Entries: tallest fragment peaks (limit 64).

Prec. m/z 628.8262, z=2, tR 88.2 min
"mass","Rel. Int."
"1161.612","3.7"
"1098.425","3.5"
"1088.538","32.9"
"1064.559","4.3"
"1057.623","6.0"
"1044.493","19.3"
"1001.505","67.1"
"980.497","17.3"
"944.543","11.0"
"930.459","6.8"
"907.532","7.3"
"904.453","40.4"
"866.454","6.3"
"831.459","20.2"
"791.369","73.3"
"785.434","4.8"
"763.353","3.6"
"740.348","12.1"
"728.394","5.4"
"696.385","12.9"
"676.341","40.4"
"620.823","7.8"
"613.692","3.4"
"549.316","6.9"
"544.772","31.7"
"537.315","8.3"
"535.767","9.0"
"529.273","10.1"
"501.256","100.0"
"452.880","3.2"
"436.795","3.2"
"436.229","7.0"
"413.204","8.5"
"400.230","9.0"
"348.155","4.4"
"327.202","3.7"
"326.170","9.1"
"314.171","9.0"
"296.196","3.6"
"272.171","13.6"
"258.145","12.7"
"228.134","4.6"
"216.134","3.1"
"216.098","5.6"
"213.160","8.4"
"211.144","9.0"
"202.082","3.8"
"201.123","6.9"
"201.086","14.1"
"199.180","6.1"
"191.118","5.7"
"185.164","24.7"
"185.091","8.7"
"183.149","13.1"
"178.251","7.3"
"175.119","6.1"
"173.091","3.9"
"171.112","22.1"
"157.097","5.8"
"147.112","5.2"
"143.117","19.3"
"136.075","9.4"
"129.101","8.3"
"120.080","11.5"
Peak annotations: 120.080 is immonium F, 175.119 is y(1), 185.164 is a(2), 213.160 is b(2), 327.202 is b(3), 436.229 is y(3), 549.316 is y(4), 696.385 is y(5), 866.454 is y(7)-64, 930.459 is y(7), 980.497 is y(8)-64, 1044.493 is y(8)
Interpretation: VINSM[+15.9949]FIFNR 0.90
Mods: oxidation on M5; Mass error: -0.4 ppm; Matched intensity: 15%; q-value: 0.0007; Neutral mass: 1255.638 Da; Order not shown by the fragments: V1-I2, S4-M5, F8-N9

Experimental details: Sample conditions: organism: Saccharomyces cerevisiae. Proteins were cut into peptides with trypsin. Fragmentation by HCD.